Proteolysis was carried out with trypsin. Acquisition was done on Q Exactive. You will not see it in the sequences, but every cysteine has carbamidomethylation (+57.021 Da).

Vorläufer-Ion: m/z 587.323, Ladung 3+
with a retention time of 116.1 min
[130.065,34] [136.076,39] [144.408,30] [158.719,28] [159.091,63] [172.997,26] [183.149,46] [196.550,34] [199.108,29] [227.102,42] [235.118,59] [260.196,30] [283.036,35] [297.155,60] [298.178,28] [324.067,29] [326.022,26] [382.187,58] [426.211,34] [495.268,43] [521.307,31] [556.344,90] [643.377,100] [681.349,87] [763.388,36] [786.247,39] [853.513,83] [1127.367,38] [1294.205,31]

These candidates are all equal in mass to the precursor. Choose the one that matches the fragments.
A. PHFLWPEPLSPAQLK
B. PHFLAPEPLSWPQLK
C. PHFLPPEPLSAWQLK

A

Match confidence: 0.99
Identified fragments: {"159.09": "imm W", "199.11": "internal PE-CO", "227.10": "internal PE", "235.12": "b2", "260.20": "y2", "297.16": "internal PAQ", "382.19": "b3", "495.27": "b4", "556.34": "y5", "643.38": "y6", "681.35": "b5", "853.51": "y8"}